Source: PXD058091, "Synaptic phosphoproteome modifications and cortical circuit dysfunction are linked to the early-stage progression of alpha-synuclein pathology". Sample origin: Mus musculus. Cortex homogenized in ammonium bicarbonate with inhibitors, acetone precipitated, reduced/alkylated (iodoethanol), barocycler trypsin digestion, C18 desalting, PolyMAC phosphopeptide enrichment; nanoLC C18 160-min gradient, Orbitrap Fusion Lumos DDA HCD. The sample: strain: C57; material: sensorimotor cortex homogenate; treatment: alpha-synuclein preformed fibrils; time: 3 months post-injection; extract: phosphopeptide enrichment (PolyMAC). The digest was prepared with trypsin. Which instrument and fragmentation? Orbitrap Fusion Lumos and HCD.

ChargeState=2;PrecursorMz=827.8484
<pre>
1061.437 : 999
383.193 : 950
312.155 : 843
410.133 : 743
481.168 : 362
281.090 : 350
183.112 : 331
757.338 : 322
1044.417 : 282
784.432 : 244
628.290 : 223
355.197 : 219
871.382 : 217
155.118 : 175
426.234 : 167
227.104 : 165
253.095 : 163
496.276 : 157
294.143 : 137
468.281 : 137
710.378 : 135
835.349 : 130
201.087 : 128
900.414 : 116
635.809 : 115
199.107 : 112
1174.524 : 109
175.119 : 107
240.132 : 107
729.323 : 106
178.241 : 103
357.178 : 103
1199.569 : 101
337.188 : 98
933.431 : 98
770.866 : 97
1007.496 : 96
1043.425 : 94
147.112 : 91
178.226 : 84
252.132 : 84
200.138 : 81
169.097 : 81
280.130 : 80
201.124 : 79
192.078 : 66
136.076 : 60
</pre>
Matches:
#1 S(+79.97)LEAIPEKASDENGD, fairly confident, 90%
Modifications: phosphorylation on S1
Molecular formula: C64H104N17O32P
Backbone bonds with an ion: 5 of 14
From protein: Inactive phospholipase C-like protein 2 (Plcl2, Q8K394)
Residues: 1114-1128
Organism: Mus musculus
Assigned peaks: y10 = 1061.44; b4-H3PO4 = 383.19; b3-H3PO4 = 312.16; b3 = 410.13; b4 = 481.17; b2 = 281.09; b2-H3PO4 = 183.11; y10-NH3 = 1044.42; int PEKASD = 628.29; int PEK = 355.20; int PEKA = 426.23; int PE = 227.10; a2 = 253.10; b5-H3PO4 = 496.28; int IPEK = 468.28; y8 = 835.35; int EA = 201.09; int PE-CO = 199.11; y11 = 1174.52; int PEK-H2O = 337.19; y10-H2O = 1043.43; int KA = 200.14